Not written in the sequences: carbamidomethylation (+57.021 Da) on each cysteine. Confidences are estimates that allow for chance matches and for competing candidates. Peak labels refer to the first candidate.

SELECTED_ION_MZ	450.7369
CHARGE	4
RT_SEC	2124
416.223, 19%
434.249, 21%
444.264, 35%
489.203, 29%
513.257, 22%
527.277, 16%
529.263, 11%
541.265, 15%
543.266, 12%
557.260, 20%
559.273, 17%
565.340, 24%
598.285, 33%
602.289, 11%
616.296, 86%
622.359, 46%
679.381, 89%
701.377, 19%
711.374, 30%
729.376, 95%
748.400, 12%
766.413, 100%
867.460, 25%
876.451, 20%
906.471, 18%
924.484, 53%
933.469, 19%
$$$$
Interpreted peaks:
565.340 y5
622.359 y6
679.381 y7
766.413 y8
867.460 y9
924.484 y10
559.273 b5
616.296 b6
729.376 b7
876.451 b8
933.469 b9
748.400 y8-H2O
906.471 y10-H2O
527.277 y11-H2O++
541.265 b5-H2O
598.285 b6-H2O
711.374 b7-H2O
Plausible peptides:
1) SKVEDGIFGTSGGIGFTK - 0.99
PTMs: none
Calculated monoisotopic mass: 1798.9101 Da
Intensity explained: 78%
Bond coverage: 9 of 17
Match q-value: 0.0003
Stretches of unproven order: S1-D5, I14-K18

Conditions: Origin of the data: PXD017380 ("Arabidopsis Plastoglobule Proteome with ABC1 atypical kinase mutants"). Organism: Arabidopsis thaliana. Experimental condition: strain: Col-0; time: 2.5 weeks growth; medium: soil, 16 hour photoperiod. Digestion of the proteins employed trypsin. Spectrometer: Q Exactive.